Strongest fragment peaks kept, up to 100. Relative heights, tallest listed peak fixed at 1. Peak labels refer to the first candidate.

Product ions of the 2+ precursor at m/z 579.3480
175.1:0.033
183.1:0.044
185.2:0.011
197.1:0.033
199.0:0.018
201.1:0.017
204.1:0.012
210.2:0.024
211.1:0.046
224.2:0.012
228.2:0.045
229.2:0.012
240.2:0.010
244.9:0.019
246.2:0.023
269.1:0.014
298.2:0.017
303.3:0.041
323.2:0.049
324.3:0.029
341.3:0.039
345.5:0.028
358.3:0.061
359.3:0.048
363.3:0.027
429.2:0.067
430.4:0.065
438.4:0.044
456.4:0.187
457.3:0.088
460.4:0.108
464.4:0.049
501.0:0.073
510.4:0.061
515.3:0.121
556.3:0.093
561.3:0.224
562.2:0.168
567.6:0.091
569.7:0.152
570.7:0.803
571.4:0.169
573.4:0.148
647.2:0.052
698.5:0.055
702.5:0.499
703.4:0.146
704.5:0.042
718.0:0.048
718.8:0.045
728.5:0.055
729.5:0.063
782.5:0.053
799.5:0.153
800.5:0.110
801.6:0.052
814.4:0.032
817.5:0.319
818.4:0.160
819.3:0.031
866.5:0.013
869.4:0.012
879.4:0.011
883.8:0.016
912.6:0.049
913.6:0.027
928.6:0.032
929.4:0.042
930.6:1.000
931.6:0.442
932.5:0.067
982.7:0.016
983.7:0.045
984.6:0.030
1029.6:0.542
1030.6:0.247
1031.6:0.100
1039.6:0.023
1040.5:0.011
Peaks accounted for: 175.1 y1 | 359.3 y3 | 460.4 y4 | 457.3 b4 | 698.5 b6 | 799.5 b7 | 983.7 b9 | 782.5 b7-NH3 | 429.2 a4 | 570.7 parent-H2O^2 | 984.6 b9 M+1
Ranked matches:
1. [Delta:H(2)C(2)]-TIESLKTALR [0.50]
2. KVEKVVVSNR [0.10]
3. something else [0.40]
The evidence is split between these peptides.
Measured neutral mass: 1156.681 Da

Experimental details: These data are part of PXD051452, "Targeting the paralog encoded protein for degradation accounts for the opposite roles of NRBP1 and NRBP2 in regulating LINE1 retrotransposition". Source species: Homo sapiens. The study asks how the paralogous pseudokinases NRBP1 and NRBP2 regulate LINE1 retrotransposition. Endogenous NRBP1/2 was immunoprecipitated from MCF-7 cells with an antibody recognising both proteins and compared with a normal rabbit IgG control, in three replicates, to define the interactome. The sample: strain: MCF-7; material: cells; extract: immunoprecipitate, in-gel trypsin digest. Digestion protease: trypsin. Fragment masses are of low resolution, good to about 0.5 m/z.